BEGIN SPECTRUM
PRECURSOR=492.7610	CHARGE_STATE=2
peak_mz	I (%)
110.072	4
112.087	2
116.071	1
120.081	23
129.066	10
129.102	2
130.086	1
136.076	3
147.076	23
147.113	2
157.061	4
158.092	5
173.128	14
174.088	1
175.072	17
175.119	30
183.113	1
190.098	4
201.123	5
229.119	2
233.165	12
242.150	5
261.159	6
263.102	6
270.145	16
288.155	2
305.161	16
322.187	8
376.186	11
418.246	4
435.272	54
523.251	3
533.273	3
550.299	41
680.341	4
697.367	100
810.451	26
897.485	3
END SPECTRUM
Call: SSIFDIFR
Confidence in the match: very strong, 99%
PTMs: none | Formula: C46H69N11O13 | Explained intensity: 92% | Cleavages seen: 7 of 7
Peaks accounted for: 175.12 y1; 322.19 y2; 435.27 y3; 550.30 y4; 697.37 y5; 810.45 y6; 897.49 y7; 175.07 b2; 288.16 b3; 158.09 y1-NH3; 305.16 y2-NH3; 418.25 y3-NH3; 533.27 y4-NH3; 680.34 y5-NH3; 157.06 b2-H2O; 270.15 b3-H2O; 147.08 a2; 173.13 int(SI-CO); 183.11 int(SI-H2O); 201.12 int(SI); 229.12 int(DI); 233.17 int(IF-CO); 261.16 int(IF); 263.10 int(FD); 376.19 int(IFD); 112.09 imm(R-NH3); 120.08 imm(F)

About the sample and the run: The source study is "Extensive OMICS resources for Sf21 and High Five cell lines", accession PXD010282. The study's record names Spodoptera frugiperda and Trichoplusia ni. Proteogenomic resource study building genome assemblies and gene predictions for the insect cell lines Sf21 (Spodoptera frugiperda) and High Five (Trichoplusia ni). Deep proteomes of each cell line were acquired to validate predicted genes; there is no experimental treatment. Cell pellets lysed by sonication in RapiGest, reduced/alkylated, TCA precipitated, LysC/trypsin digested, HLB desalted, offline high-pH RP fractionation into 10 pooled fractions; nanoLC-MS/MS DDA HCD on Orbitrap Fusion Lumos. Conditions of this sample: strain: Sf21; material: cells; extract: tryptic peptides, high pH reversed-phase prefractionated; method: MaxQuant Andromeda peak list, HCD FTMS. The peptides come from proteins digested with trypsin. These are deconvoluted peaks, so an ion of higher charge, the precursor included, can appear at its 1+ m/z.